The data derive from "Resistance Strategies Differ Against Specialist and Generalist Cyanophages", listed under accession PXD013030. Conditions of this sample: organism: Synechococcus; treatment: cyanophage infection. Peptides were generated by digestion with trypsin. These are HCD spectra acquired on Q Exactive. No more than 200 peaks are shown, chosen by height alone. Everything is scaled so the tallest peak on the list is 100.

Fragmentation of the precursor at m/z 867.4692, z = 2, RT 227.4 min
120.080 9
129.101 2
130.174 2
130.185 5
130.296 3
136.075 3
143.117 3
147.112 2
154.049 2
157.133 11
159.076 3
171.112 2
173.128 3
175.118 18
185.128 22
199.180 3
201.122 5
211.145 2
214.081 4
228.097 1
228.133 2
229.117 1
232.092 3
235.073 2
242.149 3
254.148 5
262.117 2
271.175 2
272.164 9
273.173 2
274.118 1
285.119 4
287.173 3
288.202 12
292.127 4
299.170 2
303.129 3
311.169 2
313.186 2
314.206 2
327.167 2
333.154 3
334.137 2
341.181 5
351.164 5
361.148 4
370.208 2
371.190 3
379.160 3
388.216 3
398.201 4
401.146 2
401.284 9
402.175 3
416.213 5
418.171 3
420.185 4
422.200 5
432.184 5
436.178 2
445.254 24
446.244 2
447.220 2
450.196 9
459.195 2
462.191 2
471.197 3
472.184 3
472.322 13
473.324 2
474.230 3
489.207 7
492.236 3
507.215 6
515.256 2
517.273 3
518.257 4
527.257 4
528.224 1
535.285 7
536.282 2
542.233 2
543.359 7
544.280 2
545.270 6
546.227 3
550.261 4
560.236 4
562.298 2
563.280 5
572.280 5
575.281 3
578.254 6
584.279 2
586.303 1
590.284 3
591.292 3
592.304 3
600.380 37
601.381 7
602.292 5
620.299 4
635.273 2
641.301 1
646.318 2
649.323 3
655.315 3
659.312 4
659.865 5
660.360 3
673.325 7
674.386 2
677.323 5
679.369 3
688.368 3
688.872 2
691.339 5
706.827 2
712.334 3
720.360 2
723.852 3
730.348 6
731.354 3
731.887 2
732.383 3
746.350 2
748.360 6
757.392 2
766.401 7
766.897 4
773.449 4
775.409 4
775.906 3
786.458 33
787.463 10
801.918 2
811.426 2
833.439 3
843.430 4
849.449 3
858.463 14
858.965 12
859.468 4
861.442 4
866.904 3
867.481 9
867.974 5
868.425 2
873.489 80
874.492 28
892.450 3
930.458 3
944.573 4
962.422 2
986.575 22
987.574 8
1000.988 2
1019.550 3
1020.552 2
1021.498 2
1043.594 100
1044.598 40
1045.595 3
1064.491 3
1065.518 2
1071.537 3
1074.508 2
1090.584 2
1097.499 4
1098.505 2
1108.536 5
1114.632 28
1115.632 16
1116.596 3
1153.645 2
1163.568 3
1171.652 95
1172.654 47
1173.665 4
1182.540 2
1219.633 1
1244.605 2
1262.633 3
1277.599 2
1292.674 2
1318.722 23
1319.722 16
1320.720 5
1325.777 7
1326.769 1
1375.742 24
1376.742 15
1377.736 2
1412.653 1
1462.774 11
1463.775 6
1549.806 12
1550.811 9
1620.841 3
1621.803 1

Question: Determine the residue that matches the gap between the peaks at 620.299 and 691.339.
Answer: Difference 71.040, in line with alanine (A) (residue mass 71.037).

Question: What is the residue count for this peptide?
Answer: Its length is 18 residues.

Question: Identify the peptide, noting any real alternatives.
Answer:
- IASSGFGAGLSWGAALLR, secure, 99%

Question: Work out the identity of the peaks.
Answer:
m/z 120.080: imm. F
m/z 143.117: internal GL-CO
m/z 157.133: a2
m/z 159.076: internal AS
m/z 171.112: internal GL
m/z 173.128: internal LS-CO
m/z 175.118: y1
m/z 185.128: b2
m/z 201.122: internal LS
m/z 214.081: internal SSG-H2O
m/z 232.092: internal SSG
m/z 242.149: internal AGL
m/z 254.148: b3-H2O
m/z 262.117: internal GFG
m/z 271.175: y2-NH3
m/z 274.118: internal SW
m/z 288.202: y2
m/z 292.127: internal SGF
m/z 299.170: internal GAGL
m/z 303.129: internal ASSG
m/z 313.186: internal GAAL
m/z 333.154: internal GFGA
m/z 341.181: b4-H2O
m/z 379.160: internal SSGF
m/z 388.216: a5
m/z 398.201: b5-H2O
m/z 401.284: y3
m/z 402.175: internal SWGA
m/z 416.213: b5
m/z 472.322: y4
m/z 473.324: y4 M+1
m/z 535.285: a6
m/z 543.359: y5
m/z 545.270: b6-H2O
m/z 563.280: b6
m/z 592.304: a7
m/z 600.380: y6
m/z 601.381: y6 M+1
m/z 602.292: b7-H2O
m/z 620.299: b7
m/z 659.865: y13 2+
m/z 673.325: b8-H2O
m/z 679.369: y14-H2O 2+
m/z 688.368: y14 2+
m/z 688.872: y14 2+ M+1
m/z 691.339: b8
m/z 720.360: a9
m/z 730.348: b9-H2O
m/z 731.354: b9-H2O M+1
m/z 731.887: y15 2+
m/z 732.383: y15 2+ M+1
m/z 748.360: b9
m/z 766.401: y16-H2O 2+
m/z 766.897: y16-H2O 2+ M+1
m/z 775.409: y16 2+
m/z 775.906: y16 2+ M+1
m/z 786.458: y7
m/z 787.463: y7 M+1
m/z 801.918: y17-H2O 2+
m/z 843.430: b10-H2O
m/z 858.463: precursor-H2O 2+
m/z 858.965: precursor-H2O 2+ M+1
m/z 859.468: precursor-H2O 2+ M+2
m/z 861.442: b10
m/z 873.489: y8
m/z 874.492: y8 M+1
m/z 930.458: b11-H2O
m/z 986.575: y9
m/z 987.574: y9 M+1
m/z 1043.594: y10
m/z 1044.598: y10 M+1
m/z 1045.595: y10 M+2
m/z 1114.632: y11
m/z 1115.632: y11 M+1
m/z 1153.645: y12-H2O
m/z 1171.652: y12
m/z 1172.654: y12 M+1
m/z 1173.665: y12 M+2
m/z 1244.605: b14-H2O
m/z 1318.722: y13
m/z 1319.722: y13 M+1
m/z 1320.720: y13 M+2
m/z 1375.742: y14
m/z 1376.742: y14 M+1
m/z 1377.736: y14 M+2
m/z 1462.774: y15
m/z 1463.775: y15 M+1
m/z 1549.806: y16
m/z 1550.811: y16 M+1
m/z 1620.841: y17

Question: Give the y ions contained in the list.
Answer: y1, y2, y3, y4, y5, y6, y7, y8, y9, y10, y11, y12, y13, y14, y15, y16 and y17.

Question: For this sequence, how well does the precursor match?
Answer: The error is -1.3 ppm relative to the theoretical m/z of 867.4703.

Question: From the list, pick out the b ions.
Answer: b2, b5, b6, b7, b8, b9 and b10.